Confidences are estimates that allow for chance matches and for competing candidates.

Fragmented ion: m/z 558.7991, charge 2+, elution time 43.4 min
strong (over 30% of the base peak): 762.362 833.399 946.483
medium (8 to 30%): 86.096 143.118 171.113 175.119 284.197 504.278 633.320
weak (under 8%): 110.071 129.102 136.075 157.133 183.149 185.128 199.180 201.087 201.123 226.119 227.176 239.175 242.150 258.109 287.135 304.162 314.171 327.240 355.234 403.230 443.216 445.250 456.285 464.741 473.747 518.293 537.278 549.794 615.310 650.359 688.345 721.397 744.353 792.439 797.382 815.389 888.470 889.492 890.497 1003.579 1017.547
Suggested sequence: GLLAEETVER (prob. 0.99)
PTMs: none | Monoisotopic mass: 1115.5823 Da | Bonds covered: 8 of 9 | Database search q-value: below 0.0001 | Protein match: DnaK family protein (TGME49_226830, S8F106) | Residues: 723-732 | Protein's organism: Toxoplasma gondii | Precursor neutral mass: 1115.584 Da | Order not shown by the fragments: G1-L2
Fragment annotation:
* 86.10 = imm L/I
* 143.12 = a2
* 157.13 = internal LA-28
* 171.11 = b2
* 175.12 = y1
* 185.13 = internal LA
* 199.18 = internal LL-28
* 201.09 = internal AE
* 201.12 = internal TV
* 227.18 = internal LL
* 284.20 = b3
* 287.14 = y2-17
* 304.16 = y2
* 314.17 = internal LAE
* 327.24 = a4
* 355.23 = b4
* 403.23 = y3
* 443.22 = internal LAEE
* 464.74 = y8-18(2+)
* 473.75 = y8(2+)
* 504.28 = y4
* 549.79 = parent-18(2+)
* 615.31 = y5-18
* 633.32 = y5
* 744.35 = y6-18
* 762.36 = y6
* 815.39 = y7-18
* 833.40 = y7
* 946.48 = y8
Probable second peptide in the scan: VAGPAALQAYR [z=2] - y4 537.28, y5 650.36, y6 721.40, y7 792.44, y8 889.49, y10 1017.55

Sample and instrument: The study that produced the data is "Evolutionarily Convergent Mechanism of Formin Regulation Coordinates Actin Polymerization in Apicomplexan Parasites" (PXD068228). Source organism: Toxoplasma gondii ME49. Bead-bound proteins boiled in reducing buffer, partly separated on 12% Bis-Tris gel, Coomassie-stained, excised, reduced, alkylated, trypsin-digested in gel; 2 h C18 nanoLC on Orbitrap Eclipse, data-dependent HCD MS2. Sample details: strain: ME49; extract: in-gel tryptic digest. Proteins were cut into peptides with trypsin. Spectrometer: Orbitrap Eclipse.